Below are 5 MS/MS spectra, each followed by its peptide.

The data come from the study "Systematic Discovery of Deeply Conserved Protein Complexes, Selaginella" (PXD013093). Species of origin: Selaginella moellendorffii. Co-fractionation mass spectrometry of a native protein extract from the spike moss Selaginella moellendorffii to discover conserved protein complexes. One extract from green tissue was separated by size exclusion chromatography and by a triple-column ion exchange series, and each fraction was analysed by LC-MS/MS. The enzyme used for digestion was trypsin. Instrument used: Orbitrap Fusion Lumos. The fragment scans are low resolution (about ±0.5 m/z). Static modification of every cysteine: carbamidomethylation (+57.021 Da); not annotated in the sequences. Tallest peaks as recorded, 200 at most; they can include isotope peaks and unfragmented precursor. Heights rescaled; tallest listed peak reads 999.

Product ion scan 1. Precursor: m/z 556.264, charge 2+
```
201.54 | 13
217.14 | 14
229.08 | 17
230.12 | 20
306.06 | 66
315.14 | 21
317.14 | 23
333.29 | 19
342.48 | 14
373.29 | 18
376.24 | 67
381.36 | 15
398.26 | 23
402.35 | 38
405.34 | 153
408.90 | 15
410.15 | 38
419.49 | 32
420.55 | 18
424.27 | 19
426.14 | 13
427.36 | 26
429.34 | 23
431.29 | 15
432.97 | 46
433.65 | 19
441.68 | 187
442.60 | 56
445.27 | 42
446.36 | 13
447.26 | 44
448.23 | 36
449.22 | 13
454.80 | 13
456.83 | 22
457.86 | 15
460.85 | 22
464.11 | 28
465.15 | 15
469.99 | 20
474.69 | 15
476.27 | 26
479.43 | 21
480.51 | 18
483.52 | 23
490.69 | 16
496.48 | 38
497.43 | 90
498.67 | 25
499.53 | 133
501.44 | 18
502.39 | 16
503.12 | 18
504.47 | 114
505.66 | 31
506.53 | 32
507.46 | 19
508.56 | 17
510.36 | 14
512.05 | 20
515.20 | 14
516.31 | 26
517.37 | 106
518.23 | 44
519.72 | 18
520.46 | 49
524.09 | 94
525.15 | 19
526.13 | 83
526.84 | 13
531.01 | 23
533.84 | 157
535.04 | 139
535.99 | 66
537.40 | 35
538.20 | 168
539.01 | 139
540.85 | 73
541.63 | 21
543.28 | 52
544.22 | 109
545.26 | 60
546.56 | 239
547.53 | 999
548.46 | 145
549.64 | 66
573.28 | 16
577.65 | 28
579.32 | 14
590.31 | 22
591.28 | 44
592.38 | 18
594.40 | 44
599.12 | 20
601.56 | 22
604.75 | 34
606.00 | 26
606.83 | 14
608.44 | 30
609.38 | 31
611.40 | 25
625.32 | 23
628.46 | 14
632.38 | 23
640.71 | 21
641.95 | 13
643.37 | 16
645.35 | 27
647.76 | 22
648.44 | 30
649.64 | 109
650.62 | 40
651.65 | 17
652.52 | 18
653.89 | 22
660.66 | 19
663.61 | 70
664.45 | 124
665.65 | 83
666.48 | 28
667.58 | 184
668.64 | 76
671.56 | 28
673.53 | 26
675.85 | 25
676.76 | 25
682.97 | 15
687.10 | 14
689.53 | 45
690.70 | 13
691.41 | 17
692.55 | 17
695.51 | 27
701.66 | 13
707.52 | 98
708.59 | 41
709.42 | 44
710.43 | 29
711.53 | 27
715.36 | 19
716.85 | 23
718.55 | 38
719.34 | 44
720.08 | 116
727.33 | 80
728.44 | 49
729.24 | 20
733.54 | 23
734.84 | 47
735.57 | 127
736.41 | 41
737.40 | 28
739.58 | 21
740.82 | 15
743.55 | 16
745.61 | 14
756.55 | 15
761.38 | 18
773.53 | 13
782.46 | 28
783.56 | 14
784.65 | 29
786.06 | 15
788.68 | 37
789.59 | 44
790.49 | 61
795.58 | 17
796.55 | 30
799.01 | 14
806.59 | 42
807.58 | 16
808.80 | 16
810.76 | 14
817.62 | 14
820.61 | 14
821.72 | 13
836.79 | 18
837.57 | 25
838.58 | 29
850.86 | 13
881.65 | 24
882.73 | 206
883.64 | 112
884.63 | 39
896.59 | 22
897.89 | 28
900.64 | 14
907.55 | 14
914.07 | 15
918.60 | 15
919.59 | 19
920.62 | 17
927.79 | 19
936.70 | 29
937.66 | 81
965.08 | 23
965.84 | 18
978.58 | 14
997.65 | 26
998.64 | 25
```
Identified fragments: y3 +VMR 405.34, y4 +V 504.47, y5 +Y 667.58, y7 +SQ 882.73, b4 445.27, b5 +Y 608.44, b6 +V 707.52, b7 +V 806.59, b8 +M 937.66, b4-H2O 427.36, prec-H2O^2+ 547.53, b4 isotope 446.36, y4 isotope 505.66, y5 isotope 668.64, b6 isotope 708.59, b7 isotope 807.58, y7 isotope 883.64
Peptide call: DNSQYVVMR, probability 99%
Stretches of unproven order: D1-N2, S3-Q4

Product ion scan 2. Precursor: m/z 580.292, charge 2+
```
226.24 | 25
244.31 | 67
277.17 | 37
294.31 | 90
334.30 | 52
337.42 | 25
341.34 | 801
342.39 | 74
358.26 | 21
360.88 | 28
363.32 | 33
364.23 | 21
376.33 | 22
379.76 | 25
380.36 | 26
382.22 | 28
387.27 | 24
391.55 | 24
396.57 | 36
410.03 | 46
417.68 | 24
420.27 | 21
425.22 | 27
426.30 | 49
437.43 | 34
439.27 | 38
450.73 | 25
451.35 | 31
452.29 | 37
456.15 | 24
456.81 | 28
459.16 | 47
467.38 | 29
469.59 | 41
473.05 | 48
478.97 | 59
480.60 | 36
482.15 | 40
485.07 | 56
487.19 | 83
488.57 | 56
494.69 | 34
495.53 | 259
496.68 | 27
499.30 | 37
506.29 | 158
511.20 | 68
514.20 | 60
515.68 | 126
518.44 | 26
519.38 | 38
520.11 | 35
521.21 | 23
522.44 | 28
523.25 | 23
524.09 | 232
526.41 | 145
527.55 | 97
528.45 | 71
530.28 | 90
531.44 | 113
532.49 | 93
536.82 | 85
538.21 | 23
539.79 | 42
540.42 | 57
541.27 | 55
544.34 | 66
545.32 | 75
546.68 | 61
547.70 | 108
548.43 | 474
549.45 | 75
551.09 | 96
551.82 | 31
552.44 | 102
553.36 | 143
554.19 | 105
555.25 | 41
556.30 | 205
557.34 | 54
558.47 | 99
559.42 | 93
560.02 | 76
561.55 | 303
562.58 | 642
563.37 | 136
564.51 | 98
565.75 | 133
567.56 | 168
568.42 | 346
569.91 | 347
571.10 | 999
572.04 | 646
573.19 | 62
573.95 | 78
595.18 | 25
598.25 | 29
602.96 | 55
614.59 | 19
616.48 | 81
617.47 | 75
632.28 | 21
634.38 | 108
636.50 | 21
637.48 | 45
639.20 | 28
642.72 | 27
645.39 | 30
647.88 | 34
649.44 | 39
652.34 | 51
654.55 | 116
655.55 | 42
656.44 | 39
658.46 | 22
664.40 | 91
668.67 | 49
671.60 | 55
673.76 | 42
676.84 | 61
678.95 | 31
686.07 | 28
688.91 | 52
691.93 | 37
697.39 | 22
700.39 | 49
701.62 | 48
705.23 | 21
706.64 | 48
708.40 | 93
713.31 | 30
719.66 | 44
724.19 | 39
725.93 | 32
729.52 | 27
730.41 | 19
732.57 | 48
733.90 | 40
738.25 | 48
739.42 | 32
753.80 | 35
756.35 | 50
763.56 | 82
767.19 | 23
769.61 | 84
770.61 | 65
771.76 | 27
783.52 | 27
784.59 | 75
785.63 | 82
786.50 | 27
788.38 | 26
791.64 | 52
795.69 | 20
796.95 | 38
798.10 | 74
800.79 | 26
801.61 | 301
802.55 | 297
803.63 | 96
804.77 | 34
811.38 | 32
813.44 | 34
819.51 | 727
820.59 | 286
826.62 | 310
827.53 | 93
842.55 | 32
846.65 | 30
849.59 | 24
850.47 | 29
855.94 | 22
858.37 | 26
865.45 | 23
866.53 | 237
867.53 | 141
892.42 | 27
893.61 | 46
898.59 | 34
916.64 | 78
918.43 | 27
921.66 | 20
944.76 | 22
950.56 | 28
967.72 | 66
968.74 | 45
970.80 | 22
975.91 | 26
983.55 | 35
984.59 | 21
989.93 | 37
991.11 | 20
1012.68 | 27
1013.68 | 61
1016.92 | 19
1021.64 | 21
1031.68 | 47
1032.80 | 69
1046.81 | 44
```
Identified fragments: y2 +PK 244.31, y3 +P 341.34, y5 +GQ 526.41, y6 +Q 654.55, y7 +D 769.61, y8 +G 826.62, y9^2+ +Y 495.53, y10^2+ +G 524.09, b3 +LGY 334.30, b5 +GD 506.29, b6 +Q 634.38, b8 +GQ 819.51, a4 363.32, prec-H2O^2+ 571.10, y6 isotope 655.55, b8 isotope 820.59, y8 isotope 827.53
Peptide call: LGYGDQGQPPK, probability 99%
Stretches of unproven order: G7-Q8, P10-K11

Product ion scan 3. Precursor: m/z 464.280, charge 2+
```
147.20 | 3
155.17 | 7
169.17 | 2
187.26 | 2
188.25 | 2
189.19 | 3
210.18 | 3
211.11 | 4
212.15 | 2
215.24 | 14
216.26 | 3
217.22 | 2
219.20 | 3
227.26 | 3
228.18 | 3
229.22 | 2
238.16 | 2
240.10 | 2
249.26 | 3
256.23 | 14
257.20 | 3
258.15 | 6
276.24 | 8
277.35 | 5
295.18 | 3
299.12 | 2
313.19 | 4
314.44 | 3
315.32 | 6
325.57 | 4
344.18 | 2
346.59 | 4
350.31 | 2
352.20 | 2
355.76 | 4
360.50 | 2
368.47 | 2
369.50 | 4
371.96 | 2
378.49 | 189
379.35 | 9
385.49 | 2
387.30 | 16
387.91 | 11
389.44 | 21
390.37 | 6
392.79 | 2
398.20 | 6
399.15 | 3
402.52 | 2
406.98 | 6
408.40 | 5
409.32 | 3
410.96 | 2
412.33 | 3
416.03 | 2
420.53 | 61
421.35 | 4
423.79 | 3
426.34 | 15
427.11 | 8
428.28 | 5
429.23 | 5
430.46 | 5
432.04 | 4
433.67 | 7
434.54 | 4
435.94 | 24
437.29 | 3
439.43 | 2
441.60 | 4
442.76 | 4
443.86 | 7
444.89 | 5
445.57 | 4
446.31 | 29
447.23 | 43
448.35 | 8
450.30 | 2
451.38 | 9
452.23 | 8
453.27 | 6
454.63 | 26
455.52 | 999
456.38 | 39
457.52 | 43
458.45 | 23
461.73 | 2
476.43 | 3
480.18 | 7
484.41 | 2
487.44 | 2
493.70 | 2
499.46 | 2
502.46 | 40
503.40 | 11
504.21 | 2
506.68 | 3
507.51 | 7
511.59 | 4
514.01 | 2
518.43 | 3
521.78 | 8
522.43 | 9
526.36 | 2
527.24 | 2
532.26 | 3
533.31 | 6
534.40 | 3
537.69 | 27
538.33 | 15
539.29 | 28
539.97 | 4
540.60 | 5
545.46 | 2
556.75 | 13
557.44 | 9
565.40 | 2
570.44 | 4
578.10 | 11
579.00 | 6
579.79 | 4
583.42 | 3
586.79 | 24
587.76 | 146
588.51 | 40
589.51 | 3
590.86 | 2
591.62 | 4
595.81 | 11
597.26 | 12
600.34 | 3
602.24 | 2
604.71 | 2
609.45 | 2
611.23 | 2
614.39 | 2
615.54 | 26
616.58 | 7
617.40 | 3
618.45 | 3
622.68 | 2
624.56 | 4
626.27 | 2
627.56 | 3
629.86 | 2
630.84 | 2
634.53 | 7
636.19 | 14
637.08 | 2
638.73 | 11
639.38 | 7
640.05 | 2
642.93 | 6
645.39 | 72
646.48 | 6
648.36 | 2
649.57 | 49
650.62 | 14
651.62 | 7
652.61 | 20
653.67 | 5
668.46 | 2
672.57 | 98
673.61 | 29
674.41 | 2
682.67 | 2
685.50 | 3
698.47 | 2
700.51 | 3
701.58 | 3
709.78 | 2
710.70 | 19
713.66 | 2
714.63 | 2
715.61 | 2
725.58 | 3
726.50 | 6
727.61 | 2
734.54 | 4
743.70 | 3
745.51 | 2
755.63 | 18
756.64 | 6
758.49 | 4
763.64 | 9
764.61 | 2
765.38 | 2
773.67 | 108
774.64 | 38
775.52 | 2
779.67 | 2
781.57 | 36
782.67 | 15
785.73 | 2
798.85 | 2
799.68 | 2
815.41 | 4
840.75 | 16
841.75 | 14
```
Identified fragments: y3 +LEK 389.44, y4 +L 502.46, y5 +L 615.54, y6 +G 672.57, y7 +T 773.67, y8^2+ +P 435.94, b6 539.29, b8 +LE 781.57, y7-H2O^2+ 378.49, prec-H2O^2+ 455.52, y3 isotope 390.37, y4 isotope 503.40, y5 isotope 616.58, y6 isotope 673.61, y7 isotope 774.64, b8 isotope 782.67
Peptide call: GPTGLLLEK, probability 99%
Stretches of unproven order: L7-E8

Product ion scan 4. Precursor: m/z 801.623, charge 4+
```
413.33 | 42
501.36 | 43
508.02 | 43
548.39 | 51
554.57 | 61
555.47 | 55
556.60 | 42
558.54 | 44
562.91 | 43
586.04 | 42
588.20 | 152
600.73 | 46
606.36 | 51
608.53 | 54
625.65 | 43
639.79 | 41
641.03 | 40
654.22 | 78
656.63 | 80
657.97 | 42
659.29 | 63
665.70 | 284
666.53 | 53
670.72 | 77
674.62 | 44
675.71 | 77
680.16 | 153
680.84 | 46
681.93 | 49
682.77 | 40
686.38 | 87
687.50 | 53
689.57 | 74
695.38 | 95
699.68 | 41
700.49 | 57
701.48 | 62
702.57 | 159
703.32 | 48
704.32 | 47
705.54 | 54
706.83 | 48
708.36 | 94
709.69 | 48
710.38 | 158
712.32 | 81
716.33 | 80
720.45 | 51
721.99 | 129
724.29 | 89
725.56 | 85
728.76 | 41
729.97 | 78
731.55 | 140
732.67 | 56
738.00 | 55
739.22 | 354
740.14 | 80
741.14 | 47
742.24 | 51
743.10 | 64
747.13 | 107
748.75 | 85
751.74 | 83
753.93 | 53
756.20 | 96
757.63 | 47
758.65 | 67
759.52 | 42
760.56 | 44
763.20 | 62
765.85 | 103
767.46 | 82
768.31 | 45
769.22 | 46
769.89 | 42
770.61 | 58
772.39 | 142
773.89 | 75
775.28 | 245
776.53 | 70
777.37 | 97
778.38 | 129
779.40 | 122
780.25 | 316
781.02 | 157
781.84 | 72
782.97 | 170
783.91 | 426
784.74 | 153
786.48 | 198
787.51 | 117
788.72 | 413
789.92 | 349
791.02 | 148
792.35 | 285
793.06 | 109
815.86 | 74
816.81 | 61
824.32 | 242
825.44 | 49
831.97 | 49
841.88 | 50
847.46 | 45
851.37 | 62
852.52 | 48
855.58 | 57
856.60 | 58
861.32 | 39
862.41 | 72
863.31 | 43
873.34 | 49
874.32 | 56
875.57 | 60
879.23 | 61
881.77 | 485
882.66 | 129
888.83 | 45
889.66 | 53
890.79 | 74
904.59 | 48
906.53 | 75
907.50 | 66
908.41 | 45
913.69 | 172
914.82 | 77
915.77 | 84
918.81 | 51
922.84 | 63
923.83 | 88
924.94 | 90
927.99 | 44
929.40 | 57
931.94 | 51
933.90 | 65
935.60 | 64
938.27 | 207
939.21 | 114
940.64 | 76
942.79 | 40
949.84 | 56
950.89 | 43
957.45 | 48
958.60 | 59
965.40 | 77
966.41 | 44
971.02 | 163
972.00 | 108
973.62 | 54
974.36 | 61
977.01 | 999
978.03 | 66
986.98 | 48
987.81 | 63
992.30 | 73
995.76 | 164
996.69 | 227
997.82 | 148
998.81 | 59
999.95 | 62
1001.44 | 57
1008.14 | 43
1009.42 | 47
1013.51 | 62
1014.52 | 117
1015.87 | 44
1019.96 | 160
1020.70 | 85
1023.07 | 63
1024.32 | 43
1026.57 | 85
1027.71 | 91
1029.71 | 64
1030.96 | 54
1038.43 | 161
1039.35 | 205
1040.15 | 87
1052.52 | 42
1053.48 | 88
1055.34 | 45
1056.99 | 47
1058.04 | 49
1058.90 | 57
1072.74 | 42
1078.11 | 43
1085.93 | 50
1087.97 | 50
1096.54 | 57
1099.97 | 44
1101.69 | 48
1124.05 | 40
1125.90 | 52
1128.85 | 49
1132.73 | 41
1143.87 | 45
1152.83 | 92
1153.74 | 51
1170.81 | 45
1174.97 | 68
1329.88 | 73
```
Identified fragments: y13^2+ 739.22, y14^2+ +V 788.72, y16^2+ +DA 881.77, y16^3+ 588.20, y18^2+ +DI 995.76, y21^2+ +NLS 1152.83, b8 1014.52, b12^2+ 721.99, b26^3+ 977.01, y6-H2O 708.36, y15^2+ or y7-NH3 824.32, y17^2+ or b16^2+ 938.27
Peptide call: FEEEEHVNLSDIDAVFNASSEDHLVTEK, probability 98%
Stretches of unproven order: F1-V7, L9-S10, D11-I12, D13-A14, F16-T26, E27-K28

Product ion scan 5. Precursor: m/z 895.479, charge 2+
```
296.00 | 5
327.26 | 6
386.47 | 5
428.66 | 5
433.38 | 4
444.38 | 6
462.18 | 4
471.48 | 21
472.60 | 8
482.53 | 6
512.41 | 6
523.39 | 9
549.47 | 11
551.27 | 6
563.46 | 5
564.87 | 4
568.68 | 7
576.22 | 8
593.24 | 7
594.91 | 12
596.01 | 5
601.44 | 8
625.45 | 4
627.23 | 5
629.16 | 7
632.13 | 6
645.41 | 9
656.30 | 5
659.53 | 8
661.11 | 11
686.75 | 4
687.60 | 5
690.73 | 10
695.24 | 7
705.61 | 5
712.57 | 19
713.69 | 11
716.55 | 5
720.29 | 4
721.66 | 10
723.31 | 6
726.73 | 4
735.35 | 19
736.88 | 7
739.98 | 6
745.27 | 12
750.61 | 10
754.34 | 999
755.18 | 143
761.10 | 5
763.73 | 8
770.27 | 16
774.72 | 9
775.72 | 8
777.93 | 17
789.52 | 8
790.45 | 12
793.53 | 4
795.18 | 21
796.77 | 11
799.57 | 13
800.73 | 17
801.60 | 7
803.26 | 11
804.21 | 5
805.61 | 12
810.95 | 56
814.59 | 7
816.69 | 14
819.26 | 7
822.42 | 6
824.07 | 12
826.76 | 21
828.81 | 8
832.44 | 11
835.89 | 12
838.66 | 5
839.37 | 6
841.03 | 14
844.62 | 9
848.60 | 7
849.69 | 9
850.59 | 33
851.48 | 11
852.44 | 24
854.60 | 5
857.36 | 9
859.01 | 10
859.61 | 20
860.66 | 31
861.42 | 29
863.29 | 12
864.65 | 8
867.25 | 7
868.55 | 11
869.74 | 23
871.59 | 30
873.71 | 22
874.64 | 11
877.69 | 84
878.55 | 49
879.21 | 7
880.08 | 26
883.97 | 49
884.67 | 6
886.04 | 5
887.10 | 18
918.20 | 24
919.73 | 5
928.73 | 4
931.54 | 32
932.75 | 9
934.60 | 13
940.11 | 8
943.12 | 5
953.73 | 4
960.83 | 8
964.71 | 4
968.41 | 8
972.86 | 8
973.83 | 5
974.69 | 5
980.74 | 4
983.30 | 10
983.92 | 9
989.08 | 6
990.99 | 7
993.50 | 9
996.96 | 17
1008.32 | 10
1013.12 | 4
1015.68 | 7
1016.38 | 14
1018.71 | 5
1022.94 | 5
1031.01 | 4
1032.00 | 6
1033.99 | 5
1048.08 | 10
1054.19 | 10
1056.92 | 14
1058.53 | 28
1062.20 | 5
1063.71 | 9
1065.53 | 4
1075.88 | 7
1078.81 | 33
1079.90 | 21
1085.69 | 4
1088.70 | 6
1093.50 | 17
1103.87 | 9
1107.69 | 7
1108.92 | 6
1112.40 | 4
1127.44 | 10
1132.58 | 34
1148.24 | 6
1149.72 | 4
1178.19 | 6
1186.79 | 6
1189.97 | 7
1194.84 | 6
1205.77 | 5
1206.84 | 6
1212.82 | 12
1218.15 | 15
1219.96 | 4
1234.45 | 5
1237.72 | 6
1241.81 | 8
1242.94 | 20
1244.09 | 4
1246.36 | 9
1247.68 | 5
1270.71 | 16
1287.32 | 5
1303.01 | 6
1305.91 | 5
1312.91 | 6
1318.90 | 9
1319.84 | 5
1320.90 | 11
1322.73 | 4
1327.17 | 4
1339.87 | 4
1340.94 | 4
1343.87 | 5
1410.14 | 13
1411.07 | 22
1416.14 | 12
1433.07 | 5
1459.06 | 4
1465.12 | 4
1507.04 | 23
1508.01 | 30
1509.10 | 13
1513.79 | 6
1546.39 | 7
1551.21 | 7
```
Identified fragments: y8 931.54, y9 +F 1078.81, y13 1507.04, y13^2+ 754.34, b8 859.61, y4-NH3 471.48, y7-H2O 826.76, y4-NH3 isotope 472.60, y9 isotope 1079.90
Peptide call: GLLPPAYFSQDLLEAR, probability 90%
Stretches of unproven order: G1-L3, P4-Y7, S9-R16